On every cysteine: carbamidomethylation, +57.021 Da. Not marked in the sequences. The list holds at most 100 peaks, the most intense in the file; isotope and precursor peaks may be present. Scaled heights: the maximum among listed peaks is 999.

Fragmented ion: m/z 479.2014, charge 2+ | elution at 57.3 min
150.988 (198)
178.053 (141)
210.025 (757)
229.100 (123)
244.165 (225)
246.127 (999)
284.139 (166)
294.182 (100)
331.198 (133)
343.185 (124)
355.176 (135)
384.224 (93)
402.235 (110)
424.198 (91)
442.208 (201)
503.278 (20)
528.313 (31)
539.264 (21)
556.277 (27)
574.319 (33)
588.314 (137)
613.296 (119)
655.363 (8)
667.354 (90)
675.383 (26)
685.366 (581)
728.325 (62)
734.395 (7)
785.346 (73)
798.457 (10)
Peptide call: GDGDGDFFK
Estimated confidence: strong
PTMs: none
Elemental formula: C42H56N10O16
Calculated mass: 956.3876 Da
Share of listed intensity explained: 8%
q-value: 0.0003
From protein: Fibrinogen alpha chain (LOC106578169, A0A1S3N9Y0)
Location: 328-336
Organism: Salmo salar
Neutral mass: 956.388 Da
Order taken from the database: G1-D2, D6-F7, F8-K9
Peak annotations: 294.182 y2; 556.277 y4; 613.296 y5; 728.325 y6; 785.346 y7

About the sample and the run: Material from Salmo salar was analysed. Sample details: material: blood plasma. Proteolysis was carried out with trypsin. The measurements were made on Q Exactive.